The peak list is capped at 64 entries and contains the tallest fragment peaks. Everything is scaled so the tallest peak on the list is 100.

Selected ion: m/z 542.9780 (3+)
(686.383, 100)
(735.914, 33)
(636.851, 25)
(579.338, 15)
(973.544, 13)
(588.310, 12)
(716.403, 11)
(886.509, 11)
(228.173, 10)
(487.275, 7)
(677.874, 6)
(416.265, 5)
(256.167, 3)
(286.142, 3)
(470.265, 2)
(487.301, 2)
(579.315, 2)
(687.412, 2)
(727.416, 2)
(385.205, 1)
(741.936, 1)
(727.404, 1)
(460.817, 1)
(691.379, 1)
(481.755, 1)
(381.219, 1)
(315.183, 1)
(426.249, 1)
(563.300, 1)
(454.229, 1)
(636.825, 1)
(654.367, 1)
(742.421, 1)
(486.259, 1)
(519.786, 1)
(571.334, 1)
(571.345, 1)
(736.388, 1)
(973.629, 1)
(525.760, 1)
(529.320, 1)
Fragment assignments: 416.265: y4, 588.310: y6, 716.403: y7, 886.509: y9, 973.544: y10, 487.275: y10^2, 579.338: y12^2, 636.851: y13^2, 686.383: y14^2, 735.914: y15^2, 256.167: b2, 470.265: b4, 286.142: y6-NH3^2, 677.874: y14-NH3^2, 727.404: y15-NH3^2, 654.367: b13-NH3^2, 228.173: a2
Peptide: (+57.02)-VVVDALSGLKGDLAGR
Confidence: 80%
Measured neutral mass: 1625.912 Da

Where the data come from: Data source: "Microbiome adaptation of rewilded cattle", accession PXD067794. The sample is from Bos taurus. Proteolytic enzyme: trypsin. Spectra were acquired on timsTOF Pro.